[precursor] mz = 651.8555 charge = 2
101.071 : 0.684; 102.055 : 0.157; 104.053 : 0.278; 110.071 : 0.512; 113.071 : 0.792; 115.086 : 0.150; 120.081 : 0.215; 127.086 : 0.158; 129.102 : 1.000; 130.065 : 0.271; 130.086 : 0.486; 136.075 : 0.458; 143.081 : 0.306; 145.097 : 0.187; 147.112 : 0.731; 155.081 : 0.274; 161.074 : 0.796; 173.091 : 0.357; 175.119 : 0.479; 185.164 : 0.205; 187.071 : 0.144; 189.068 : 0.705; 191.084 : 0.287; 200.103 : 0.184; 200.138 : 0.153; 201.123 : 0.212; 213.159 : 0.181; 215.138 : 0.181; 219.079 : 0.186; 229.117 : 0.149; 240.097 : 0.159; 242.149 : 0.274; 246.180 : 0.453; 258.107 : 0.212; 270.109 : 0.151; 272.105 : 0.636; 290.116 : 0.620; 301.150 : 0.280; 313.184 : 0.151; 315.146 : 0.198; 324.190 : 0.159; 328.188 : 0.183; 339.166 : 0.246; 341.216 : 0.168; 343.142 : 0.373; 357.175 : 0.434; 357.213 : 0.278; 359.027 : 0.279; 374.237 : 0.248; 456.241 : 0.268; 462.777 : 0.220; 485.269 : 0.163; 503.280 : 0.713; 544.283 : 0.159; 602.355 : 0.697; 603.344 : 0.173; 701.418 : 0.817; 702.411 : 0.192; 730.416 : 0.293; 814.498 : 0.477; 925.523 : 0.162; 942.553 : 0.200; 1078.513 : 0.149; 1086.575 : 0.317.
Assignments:
y1 +K	147.112
y2 +V	246.180
y3 +Q	374.237
y4 +E	503.280
y6 +VV	701.418
y7 +L	814.498
y8 +Q	942.553
b2 +GM	189.068
b3 +T	290.116
y1-H2O	129.102
y1-NH3	130.086
y3-NH3	357.213
y4-H2O	485.269
y8-NH3	925.523
y8-H2O 2+	462.777
b3-H2O	272.105
b4-H2O	343.142
a2	161.074
internal-TA-CO	145.097
internal-TA-H2O	155.081
internal-TA	173.091
internal-LV-CO	185.164
internal-AQ	200.103
internal-VE-CO	201.123
internal-LV	213.159
internal-VE	229.117
internal-EQ-H2O	240.097
internal-QL	242.149
internal-EQ	258.107
internal-TAQ	301.150
internal-AQL	313.184
internal-VEQ-H2O	339.166
internal-QLV	341.216
internal-VEQ	357.175
internal-VVEQ	456.241
imm(Q)	101.071
imm(E)	102.055
imm(M)	104.053
Sequences that fit: {"GMTAQLVVEQVK": 0.99}
Modifications: none | Formula: C56H99N15O18S | Calculated mass: 1301.7013 Da | Backbone bonds with an ion: 9 of 11 | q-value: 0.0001 | Protein: Radical SAM core domain-containing protein (NITMOv2_1729, A0A0K2GBA0) | Location: 372-383 | Taxon: Nitrospira moscoviensis | Order not shown by the fragments: G1-M2

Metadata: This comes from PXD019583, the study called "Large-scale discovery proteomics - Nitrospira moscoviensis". This one is from Nitrospira moscoviensis. The sample: run type: fraction series; strain: M-1; genome: NZ_CP011801.1; material: cells; medium: NOB mineral salts medium with nitrite; setting: membrane bioreactor, steady state; extract: soluble protein fraction, high pH reversed-phase fractionated; fraction: high pH fraction 4. Digestion: trypsin. The mass spectrometer was Q Exactive.